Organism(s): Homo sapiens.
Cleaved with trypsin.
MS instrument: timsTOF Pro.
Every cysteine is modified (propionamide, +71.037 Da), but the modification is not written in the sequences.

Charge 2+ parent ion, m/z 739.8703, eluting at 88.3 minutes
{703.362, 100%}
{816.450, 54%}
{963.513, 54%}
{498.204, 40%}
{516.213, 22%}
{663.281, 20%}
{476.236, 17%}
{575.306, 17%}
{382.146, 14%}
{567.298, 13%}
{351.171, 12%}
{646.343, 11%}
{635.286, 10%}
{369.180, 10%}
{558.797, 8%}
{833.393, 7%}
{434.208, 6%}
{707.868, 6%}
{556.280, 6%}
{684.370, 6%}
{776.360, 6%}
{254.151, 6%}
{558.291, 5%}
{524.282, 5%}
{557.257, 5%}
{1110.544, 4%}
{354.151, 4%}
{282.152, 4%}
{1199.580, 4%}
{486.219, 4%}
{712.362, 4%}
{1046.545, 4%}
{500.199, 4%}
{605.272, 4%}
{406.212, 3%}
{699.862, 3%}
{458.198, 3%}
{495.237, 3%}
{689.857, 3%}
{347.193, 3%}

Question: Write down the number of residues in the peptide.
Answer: A total of 14 residues.

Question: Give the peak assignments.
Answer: 254.151 (a3) | 347.193 (y3) | 351.171 (b4-H2O) | 369.180 (b4) | 382.146 (SM[+15.9949]F internal) | 476.236 (y4) | 498.204 (b5-H2O) | 516.213 (b5) | 575.306 (y5) | 635.286 (a6) | 646.343 (y6) | 663.281 (b6) | 703.362 (y7) | 707.868 (precursor-CH4SO 2+) | 776.360 (b7) | 816.450 (y8) | 833.393 (b8) | 963.513 (y9) | 1110.544 (y10)

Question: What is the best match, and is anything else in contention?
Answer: [-17.0265]-QAVSM[+15.9949]FLGAVEEAK - secure

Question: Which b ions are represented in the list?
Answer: b4, b5, b6, b7 and b8.

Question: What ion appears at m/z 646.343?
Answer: m/z 646.343, ion y6, the last 6 residues (AVEEAK), charge 1+.

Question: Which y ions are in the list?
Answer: y3, y4, y5, y6, y7, y8, y9 and y10.

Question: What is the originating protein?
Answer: Alpha-aminoadipic semialdehyde dehydrogenase (ALDH7A1, P49419), residues 376 to 389.